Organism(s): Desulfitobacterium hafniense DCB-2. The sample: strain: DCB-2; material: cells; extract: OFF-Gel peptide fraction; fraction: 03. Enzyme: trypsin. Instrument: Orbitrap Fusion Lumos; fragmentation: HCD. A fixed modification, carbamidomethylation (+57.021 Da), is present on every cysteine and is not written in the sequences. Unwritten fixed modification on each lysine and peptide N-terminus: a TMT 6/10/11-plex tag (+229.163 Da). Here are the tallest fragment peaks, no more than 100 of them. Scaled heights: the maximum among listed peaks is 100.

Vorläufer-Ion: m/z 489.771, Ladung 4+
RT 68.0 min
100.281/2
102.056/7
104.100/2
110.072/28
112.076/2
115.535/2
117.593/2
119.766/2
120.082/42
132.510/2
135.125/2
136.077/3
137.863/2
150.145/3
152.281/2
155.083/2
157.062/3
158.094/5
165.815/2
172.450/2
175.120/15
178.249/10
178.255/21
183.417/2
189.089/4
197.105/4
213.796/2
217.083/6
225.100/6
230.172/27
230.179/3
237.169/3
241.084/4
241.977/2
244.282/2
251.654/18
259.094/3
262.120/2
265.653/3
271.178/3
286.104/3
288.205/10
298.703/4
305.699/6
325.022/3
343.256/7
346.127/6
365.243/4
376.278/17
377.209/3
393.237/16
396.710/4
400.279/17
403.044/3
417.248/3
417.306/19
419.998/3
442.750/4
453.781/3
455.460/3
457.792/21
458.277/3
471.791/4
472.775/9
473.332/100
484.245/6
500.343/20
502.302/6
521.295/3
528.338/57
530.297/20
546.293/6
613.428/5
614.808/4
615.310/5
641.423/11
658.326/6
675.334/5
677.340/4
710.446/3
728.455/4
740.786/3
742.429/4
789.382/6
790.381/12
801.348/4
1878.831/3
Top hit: LGQISSEEADSHPK
Match confidence: very strong, 99%
Mods: only the fixed ones | Molecular formula: C78[13C]8H140N20[15N]2O29 | Monoisotopic mass: 1955.0366 Da | Cleavages seen: 8 of 13 | From protein: Protein serine/threonine phosphatase (Dhaf_3847, B8FS75) | Position in protein: 143-156 | Measured neutral mass: 1955.055 Da | Residues whose order the peaks leave open: S6-S11
Peak annotations: 102.056 imm E | 110.072 imm H | 230.172 cleaved tag | 237.169 y2++ | 305.699 y3++ | 343.256 b1+ | 346.127 int. SEE | 376.278 y1+ | 400.279 b2+ | 473.332 y2+ | 500.343 a3+ | 528.338 b3+ | 613.428 a4+ | 614.808 y9++ | 615.310 y9++ iso1 | 641.423 b4+ | 658.326 y10++ | 710.446 b5-H2O+ | 728.455 b5+
Probably mixed in: YHFNEEELR (3+), giving 175.120 y1+ | 288.205 y2+ | 417.248 y3+ | 530.297 b2+ | 546.293 y4+ | 675.334 y5+ | 789.382 y6+